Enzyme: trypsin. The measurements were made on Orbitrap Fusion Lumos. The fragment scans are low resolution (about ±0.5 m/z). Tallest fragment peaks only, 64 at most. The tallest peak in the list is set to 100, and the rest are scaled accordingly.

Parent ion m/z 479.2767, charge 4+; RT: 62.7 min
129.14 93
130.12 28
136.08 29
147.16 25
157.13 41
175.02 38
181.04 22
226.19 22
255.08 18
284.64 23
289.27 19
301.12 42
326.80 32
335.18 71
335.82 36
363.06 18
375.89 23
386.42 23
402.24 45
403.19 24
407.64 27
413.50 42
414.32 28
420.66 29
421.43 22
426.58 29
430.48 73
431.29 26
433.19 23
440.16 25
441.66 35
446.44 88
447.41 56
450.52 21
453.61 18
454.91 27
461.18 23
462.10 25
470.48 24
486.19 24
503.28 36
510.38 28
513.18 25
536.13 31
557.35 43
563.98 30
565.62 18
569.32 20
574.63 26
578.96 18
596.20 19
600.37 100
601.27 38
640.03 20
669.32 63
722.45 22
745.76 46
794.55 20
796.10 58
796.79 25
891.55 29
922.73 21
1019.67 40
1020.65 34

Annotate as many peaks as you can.
y1 = 175.02, y2 = 289.27, y3 = 402.24, y4 = 503.28, y5 = 600.37, y13++ = 794.55, y14+++ = 563.98, y15+++ = 596.20, b2 = 226.19, b9 = 1019.67, b9++ = 510.38, b10++ = 574.63, y1-H2O = 157.13, y6-H3PO4 = 669.32, y14-H3PO4++ = 796.10, prec-H3PO4++++ = 454.91, y5 M+1 = 601.27

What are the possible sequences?
KPTVNRPIIKS(ph)PTLNR [confident, 99%]

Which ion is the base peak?
It is y5 at m/z 600.37: the last 5 residues (PTLNR), charge 1+.

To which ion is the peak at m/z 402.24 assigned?
It is y3 at m/z 402.24: the last 3 residues (LNR), charge 1+.

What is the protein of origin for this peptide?
Probable 26S proteasome subunit YTA6 (YTA6, P40328), residues 350 to 365.